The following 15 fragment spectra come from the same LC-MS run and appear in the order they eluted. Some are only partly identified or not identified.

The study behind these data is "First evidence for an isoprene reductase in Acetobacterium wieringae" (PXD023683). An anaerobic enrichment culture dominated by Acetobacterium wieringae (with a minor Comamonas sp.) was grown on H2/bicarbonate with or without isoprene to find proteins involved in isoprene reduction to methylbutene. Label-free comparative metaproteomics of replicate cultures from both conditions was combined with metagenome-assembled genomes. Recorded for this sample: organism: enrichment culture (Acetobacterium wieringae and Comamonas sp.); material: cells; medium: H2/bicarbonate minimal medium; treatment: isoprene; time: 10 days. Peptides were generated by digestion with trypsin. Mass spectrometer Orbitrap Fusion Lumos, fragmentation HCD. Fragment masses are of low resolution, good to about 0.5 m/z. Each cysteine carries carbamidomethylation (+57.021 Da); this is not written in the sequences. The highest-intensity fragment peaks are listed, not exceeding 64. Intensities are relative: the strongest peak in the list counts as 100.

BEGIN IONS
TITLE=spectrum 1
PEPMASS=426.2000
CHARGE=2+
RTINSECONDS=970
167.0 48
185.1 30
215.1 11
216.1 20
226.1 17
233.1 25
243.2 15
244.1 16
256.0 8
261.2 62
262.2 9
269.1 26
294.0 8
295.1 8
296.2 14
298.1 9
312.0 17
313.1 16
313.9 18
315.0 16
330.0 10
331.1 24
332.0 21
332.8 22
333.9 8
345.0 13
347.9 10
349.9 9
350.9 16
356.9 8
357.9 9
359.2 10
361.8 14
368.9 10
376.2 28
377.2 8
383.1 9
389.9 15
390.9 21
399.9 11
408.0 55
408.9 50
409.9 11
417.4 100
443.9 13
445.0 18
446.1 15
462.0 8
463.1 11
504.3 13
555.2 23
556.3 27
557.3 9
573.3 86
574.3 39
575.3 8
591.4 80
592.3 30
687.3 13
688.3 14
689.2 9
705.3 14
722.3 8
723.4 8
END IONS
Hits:
1) EMSKDNK 90%
Precursor error: -0.0 ppm
Explained intensity: 43%
Stretches of unproven order: D5-N6
Peak assignments:
233.1: a2
243.2: b2-H2O or y2-H2O
261.2: y2 or b2
296.2: y5^2+ or b5^2+
359.2: y3-NH3
361.8: y6^2+
376.2: y3
377.2: y3 M+1
417.4: p-H2O^2+
504.3: y4
573.3: b5-H2O
574.3: b5-H2O M+1
591.4: y5
592.3: y5 M+1
687.3: b6-H2O
688.3: b6-NH3
705.3: b6
722.3: y6

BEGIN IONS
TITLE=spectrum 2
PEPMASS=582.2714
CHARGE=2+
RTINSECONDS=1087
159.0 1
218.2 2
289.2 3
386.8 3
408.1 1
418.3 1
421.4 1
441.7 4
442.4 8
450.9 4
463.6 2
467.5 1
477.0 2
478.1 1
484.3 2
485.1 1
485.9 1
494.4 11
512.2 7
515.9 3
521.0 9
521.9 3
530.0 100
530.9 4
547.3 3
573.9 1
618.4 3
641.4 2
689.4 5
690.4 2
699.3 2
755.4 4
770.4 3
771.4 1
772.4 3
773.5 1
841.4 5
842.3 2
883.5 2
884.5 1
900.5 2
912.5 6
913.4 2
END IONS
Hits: none found

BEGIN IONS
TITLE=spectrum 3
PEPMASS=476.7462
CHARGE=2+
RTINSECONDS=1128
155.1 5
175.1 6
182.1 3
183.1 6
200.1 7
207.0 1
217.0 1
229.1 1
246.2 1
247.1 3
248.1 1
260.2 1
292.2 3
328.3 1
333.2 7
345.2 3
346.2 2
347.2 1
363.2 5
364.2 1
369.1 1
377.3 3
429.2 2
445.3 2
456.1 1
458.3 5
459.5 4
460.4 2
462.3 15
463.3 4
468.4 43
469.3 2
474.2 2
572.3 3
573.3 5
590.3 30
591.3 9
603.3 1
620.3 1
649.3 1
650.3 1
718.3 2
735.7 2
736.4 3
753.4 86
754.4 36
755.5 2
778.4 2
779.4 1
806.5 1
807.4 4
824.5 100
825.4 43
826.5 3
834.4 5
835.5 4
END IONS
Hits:
1) KAYQESAR 99%
Precursor error: +0.5 ppm
Explained intensity: 76%
Stretches of unproven order: S6-A7
Peak assignments:
175.1: y1
183.1: b2-NH3
200.1: b2
333.2: y3
345.2: b3-H2O
363.2: b3
364.2: b3 M+1
377.3: y6^2+
462.3: y4
474.2: b4-NH3
572.3: y5-H2O
573.3: y5-NH3
590.3: y5
591.3: y5 M+1
736.4: y6-NH3
753.4: y6
754.4: y6 M+1
807.4: y7-NH3
824.5: y7
825.4: y7 M+1

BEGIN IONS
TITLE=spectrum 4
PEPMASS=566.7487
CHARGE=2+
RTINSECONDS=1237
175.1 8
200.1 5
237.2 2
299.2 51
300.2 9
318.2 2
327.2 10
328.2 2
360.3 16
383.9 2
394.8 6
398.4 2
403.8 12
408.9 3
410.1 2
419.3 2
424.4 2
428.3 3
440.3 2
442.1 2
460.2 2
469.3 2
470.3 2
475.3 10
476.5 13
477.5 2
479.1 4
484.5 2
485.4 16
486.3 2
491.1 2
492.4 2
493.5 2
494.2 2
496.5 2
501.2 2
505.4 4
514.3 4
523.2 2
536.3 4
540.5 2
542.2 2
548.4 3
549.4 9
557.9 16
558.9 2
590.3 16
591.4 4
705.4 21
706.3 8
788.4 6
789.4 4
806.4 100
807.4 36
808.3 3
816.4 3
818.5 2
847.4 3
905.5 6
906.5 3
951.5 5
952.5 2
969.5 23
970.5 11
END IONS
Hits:
1) YYDAESAASR 55%
Peak assignments:
175.1: y1
299.2: a2
327.2: b2
403.8: y8^2+
442.1: b3
476.5: y9-H2O^2+
485.4: y9^2+
557.9: p-H2O^2+
788.4: y8-H2O
806.4: y8
807.4: y8 M+1
951.5: y9-H2O
969.5: y9
970.5: y9 M+1

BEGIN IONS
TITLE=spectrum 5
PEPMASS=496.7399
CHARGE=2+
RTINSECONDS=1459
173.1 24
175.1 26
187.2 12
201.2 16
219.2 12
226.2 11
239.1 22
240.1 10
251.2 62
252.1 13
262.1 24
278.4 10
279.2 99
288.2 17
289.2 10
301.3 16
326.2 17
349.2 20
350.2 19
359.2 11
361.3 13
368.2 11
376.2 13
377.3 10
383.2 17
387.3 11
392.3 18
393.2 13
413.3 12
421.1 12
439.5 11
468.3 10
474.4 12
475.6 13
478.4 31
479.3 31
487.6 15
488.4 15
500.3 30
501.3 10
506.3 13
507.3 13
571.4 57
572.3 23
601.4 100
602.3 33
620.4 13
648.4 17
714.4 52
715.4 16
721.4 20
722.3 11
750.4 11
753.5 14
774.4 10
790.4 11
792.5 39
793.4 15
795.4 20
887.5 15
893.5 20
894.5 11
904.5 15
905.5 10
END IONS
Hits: not identified

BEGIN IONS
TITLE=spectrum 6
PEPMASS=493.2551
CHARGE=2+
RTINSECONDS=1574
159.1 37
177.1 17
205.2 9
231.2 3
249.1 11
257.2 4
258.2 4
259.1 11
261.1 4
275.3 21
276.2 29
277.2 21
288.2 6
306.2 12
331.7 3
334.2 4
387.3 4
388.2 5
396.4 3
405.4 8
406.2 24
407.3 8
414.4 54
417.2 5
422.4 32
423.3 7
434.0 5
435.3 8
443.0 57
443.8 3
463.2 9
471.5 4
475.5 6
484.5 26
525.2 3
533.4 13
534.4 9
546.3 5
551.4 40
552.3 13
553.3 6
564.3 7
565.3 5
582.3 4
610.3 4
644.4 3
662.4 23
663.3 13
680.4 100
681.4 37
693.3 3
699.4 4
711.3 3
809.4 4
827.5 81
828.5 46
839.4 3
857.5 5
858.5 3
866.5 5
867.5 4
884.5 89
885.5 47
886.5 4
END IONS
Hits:
1) TGFEEFKK 98%
Precursor error: +4.1 ppm
Explained intensity: 80%
Stretches of unproven order: none
Peak assignments:
159.1: b2
257.2: y2-H2O
258.2: y2-NH3
275.3: y2
276.2: y4^2+
288.2: b3-H2O
306.2: b3
405.4: y3-NH3 or y6-H2O^2+
414.4: y6^2+
417.2: b4-H2O
422.4: y3
423.3: y3 M+1
435.3: b4
443.0: y7^2+
484.5: p-H2O^2+
533.4: y4-H2O
546.3: b5-H2O
551.4: y4
552.3: y4 M+1
564.3: b5
662.4: y5-H2O
663.3: y5-H2O M+1
680.4: y5
681.4: y5 M+1
693.3: b6-H2O
711.3: b6
809.4: y6-H2O
827.5: y6
828.5: y6 M+1
839.4: b7
866.5: y7-H2O
884.5: y7
885.5: y7 M+1

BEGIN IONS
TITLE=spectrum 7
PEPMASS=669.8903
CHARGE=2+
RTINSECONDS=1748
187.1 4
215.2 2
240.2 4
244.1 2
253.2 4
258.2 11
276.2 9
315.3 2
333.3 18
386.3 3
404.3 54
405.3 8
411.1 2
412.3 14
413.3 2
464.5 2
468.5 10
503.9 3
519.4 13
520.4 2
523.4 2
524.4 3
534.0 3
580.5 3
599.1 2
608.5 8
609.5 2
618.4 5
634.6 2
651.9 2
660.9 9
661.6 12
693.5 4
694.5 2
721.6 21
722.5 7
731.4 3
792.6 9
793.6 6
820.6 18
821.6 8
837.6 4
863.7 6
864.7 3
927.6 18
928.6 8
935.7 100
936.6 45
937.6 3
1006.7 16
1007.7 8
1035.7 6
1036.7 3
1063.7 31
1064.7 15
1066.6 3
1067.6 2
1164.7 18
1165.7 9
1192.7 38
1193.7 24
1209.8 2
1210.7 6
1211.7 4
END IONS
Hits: no confident match

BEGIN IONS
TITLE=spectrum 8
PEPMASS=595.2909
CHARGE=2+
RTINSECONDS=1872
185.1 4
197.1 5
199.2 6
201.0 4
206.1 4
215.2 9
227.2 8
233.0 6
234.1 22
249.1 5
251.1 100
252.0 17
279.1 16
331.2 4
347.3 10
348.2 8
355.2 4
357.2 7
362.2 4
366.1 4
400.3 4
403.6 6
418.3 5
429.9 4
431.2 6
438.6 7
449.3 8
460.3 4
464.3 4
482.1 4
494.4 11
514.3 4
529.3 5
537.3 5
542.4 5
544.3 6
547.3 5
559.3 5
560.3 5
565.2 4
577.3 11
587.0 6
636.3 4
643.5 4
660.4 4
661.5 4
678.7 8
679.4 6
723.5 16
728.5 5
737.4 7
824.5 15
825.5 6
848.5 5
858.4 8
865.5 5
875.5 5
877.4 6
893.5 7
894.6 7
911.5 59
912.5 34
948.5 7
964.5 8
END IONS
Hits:
1) DYSTQTFLSK 95%
Precursor error: +0.8 ppm
Explained intensity: 53%
Stretches of unproven order: D1-Y2, Q5-T6, S9-K10
Peak assignments:
234.1: y2
251.1: a2
279.1: b2
347.3: y3
366.1: b3
449.3: b4-H2O
494.4: y4
577.3: b5-H2O
723.5: y6
824.5: y7
825.5: y7 M+1
893.5: y8-H2O
911.5: y8
912.5: y8 M+1

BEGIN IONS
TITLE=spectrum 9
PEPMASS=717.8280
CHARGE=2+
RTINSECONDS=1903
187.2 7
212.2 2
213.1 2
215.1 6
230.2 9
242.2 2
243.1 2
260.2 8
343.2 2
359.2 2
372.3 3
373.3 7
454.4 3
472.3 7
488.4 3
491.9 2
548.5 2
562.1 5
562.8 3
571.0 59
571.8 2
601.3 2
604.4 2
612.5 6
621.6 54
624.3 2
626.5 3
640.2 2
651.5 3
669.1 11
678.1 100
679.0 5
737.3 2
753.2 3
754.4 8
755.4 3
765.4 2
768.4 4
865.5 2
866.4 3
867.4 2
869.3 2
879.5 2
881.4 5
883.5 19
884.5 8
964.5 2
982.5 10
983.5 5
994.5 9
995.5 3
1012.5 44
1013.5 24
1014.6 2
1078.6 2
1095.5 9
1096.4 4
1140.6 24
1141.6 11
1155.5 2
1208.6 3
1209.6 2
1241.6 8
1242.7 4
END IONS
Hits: not identified

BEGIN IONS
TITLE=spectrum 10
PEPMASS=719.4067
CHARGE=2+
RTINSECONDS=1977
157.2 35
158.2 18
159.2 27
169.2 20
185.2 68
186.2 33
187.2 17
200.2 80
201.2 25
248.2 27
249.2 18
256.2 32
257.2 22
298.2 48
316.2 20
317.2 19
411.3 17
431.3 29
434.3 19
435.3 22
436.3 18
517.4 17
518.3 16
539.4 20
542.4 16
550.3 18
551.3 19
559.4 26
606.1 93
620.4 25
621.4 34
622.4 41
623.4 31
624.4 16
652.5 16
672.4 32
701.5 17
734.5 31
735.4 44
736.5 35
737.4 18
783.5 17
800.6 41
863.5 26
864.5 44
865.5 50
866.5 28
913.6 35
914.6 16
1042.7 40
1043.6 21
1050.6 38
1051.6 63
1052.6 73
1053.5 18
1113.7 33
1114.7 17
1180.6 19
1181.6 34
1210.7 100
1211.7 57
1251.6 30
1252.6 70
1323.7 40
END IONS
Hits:
1) NIPAEIQIQGNIK 99%
Precursor error: +0.1 ppm
Explained intensity: 36%
Stretches of unproven order: G10-K13
Peak assignments:
200.2: a2
431.3: y4
542.4: y5-NH3
559.4: y5
606.1: y11^2+
620.4: b6-H2O
621.4: b6-NH3
672.4: y6
783.5: y7-NH3
800.6: y7
913.6: y8
914.6: y8 M+1
1042.7: y9
1043.6: y9 M+1
1113.7: y10
1114.7: y10 M+1
1210.7: y11
1211.7: y11 M+1
1323.7: y12

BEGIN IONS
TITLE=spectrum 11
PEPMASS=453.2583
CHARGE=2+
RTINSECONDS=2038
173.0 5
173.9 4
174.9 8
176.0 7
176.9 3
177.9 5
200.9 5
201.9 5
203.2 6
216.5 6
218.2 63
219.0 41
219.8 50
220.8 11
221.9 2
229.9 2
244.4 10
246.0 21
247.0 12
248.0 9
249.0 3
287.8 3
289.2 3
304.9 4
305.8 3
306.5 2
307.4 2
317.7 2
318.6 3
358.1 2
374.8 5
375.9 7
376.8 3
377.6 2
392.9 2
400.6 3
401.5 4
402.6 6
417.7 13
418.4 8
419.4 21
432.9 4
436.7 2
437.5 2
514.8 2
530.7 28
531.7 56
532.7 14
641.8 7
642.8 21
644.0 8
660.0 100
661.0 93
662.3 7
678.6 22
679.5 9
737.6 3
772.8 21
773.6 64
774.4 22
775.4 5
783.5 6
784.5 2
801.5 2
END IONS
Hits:
1) MSRRISR 30%
2) MSRRLSR 30%
Peak assignments under the best match:
174.9: y1
200.9: b2-H2O

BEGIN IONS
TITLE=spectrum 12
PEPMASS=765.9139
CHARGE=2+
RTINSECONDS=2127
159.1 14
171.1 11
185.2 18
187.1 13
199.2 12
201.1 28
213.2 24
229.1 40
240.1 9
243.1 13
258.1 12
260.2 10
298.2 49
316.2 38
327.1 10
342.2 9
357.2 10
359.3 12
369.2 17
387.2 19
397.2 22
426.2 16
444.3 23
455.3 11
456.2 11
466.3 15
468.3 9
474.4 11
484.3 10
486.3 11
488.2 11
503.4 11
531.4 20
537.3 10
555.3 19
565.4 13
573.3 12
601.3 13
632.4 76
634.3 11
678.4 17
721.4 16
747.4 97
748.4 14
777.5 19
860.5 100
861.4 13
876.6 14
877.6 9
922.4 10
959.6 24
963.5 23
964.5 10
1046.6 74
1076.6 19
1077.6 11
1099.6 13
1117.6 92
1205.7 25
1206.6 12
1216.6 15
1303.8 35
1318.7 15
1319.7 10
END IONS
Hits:
1) VLIELNQSMNEIK 90%
Precursor error: +0.6 ppm
Explained intensity: 21%
Stretches of unproven order: V1-L2, N6-Q7, N10-E11, I12-K13
Peak assignments:
185.2: a2
213.2: b2
260.2: y2
298.2: a3
455.3: b4
486.3: y4-NH3
503.4: y4
634.3: y5
721.4: y6
963.5: y8
964.5: y8 M+1
1076.6: y9
1077.6: y9 M+1
1205.7: y10
1206.6: y10 M+1
1318.7: y11
1319.7: y11 M+1

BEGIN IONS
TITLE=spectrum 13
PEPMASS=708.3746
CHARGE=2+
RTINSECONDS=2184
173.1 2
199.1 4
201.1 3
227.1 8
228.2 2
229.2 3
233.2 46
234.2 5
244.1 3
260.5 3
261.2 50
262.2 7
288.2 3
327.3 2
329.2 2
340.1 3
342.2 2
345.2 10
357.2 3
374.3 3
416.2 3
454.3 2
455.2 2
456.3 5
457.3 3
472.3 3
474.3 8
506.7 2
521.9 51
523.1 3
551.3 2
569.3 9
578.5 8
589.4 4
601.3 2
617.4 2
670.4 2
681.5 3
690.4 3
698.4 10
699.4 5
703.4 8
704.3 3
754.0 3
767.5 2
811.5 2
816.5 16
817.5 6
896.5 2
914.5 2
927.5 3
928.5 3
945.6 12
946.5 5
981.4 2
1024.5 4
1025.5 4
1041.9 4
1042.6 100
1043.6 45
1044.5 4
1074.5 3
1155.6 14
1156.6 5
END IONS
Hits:
1) FIIPEINDEPTK 99%
Precursor error: +0.2 ppm
Explained intensity: 76%
Stretches of unproven order: F1-I2, P10-K12
Peak assignments:
233.2: a2
261.2: b2
327.3: y3-H2O
345.2: y3
374.3: b3
456.3: y4-H2O
474.3: y4
521.9: y9^2+
569.3: y10-H2O^2+
578.5: y10^2+
589.4: y5
703.4: y6
704.3: y6 M+1
816.5: y7
817.5: y7 M+1
927.5: y8-H2O
945.6: y8
946.5: y8 M+1
1024.5: y9-H2O
1042.6: y9
1043.6: y9 M+1
1155.6: y10
1156.6: y10 M+1

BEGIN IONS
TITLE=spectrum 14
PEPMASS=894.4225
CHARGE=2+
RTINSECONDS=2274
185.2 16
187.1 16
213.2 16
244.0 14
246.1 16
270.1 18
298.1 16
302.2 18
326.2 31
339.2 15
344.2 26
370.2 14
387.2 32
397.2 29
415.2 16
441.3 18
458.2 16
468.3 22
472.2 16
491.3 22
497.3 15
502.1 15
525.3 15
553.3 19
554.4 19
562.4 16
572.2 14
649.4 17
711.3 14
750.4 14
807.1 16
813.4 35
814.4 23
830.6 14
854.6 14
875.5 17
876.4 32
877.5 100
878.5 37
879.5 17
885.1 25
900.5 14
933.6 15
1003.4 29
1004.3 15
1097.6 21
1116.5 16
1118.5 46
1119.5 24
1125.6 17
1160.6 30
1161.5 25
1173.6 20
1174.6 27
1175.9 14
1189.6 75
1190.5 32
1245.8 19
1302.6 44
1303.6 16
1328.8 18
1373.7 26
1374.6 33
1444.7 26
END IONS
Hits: none found

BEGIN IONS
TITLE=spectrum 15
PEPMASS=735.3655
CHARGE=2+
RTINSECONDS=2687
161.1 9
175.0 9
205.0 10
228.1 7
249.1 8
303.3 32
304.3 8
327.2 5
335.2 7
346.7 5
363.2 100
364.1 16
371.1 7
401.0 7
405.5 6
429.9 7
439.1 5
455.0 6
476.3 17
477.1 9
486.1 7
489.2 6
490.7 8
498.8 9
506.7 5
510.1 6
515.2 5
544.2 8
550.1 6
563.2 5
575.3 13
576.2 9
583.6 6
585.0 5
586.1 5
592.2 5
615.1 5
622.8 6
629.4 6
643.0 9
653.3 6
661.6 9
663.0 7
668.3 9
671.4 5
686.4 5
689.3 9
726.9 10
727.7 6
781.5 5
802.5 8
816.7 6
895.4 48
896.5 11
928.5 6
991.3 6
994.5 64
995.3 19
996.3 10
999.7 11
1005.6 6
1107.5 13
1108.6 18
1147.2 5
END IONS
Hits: not identified